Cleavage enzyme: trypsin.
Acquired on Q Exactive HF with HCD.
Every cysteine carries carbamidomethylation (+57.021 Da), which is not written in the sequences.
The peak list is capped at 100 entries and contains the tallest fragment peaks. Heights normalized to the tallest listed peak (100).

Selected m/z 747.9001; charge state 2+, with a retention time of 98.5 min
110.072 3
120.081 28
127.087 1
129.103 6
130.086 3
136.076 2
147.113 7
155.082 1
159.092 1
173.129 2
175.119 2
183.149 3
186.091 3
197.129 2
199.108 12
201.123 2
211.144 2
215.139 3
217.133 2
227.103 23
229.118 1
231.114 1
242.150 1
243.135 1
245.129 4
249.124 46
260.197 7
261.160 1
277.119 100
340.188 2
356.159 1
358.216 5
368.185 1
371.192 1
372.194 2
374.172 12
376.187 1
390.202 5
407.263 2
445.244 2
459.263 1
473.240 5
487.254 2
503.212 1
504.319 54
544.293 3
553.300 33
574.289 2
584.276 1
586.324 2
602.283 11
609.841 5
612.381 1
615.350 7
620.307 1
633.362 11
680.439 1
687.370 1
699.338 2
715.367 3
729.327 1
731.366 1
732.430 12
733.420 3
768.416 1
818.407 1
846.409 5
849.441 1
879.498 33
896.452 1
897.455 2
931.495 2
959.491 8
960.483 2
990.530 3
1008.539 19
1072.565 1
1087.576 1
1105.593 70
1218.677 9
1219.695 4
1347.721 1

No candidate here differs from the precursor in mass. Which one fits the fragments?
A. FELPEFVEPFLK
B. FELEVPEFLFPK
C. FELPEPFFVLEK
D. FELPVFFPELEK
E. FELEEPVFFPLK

The answer is A.

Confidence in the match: firm
Peak annotations: 147.113 is y1; 260.197 is y2; 407.263 is y3; 504.319 is y4; 633.362 is y5; 732.430 is y6; 879.498 is y7; 1008.539 is y8; 1105.593 is y9; 553.300 is y9++; 1218.677 is y10; 609.841 is y10++; 1347.721 is y11; 277.119 is b2; 390.202 is b3; 487.254 is b4; 129.103 is y1-H2O; 130.086 is y1-NH3; 615.350 is y5-H2O; 990.530 is y8-H2O; 1087.576 is y9-H2O; 544.293 is y9-H2O++; 372.194 is b3-H2O; 249.124 is a2; 459.263 is a4; 183.149 is internal LP-CO; 199.108 is internal PE-CO; 201.123 is internal VE-CO; 211.144 is internal LP; 215.139 is internal EL-CO; 217.133 is internal PF-CO; 227.103 is internal PE; 229.118 is internal VE; 243.135 is internal EL; 245.129 is internal PF; 261.160 is internal FL; 340.188 is internal ELP; 356.159 is internal PEF-H2O; 374.172 is internal PEF; 376.187 is internal EFV; 473.240 is internal PEFV; 602.283 is internal PEFVE; 699.338 is internal PEFVEP; 120.081 is imm(F)